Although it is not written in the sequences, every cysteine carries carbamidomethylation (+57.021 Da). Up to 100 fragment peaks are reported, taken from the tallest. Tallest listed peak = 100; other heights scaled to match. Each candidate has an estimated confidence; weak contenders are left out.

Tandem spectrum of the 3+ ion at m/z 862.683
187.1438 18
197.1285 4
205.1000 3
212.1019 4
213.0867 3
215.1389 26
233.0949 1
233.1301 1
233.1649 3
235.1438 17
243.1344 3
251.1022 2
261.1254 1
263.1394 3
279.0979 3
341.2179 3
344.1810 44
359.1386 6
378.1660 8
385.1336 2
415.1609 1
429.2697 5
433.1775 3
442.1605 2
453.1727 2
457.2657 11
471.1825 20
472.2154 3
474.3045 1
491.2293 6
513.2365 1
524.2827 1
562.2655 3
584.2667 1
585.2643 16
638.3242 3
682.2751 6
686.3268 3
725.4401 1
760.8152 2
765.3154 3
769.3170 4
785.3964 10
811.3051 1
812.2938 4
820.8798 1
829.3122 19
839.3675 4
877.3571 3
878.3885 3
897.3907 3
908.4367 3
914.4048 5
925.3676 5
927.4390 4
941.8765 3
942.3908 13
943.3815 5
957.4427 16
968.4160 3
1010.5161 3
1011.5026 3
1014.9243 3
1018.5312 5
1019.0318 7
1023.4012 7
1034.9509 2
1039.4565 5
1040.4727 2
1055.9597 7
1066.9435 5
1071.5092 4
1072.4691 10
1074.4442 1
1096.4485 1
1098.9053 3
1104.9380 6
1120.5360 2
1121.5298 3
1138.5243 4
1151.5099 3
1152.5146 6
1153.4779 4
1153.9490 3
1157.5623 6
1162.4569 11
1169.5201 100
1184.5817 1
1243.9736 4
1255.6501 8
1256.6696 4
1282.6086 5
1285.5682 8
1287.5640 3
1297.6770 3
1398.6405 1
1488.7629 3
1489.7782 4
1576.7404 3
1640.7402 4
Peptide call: VYDYYETDEFAIAEYNAPCSK and a calcium ion in place of two protons (+37.947 Da), position not fixed by the fragments
Assignment confidence: fairly high
Protein match: Alpha-2-macroglobulin (A2M, P01023) | Measured neutral mass: 2585.027 Da
Peak labels: y4 = 491.2293, y5 = 562.2655, y7 = 839.3675, y8 = 968.4160, y9 = 1039.4565, y13^2+ = 769.3170, y15^2+ = 877.3571, y16^2+ = 941.8765, y17^2+ = 1023.4012, y18^2+ = 1104.9380, y19^2+ = 1162.4569, y20^2+ = 1243.9736, b2 = 263.1394, b3 = 378.1660, y13-NH3^2+ = 760.8152, y19-NH3^2+ = 1153.9490, a2 = 235.1438

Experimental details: The sample was taken from Homo sapiens. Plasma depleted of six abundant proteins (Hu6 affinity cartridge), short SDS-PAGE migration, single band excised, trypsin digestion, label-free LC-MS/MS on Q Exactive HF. The protease used was trypsin. Spectra were acquired on Q Exactive HF.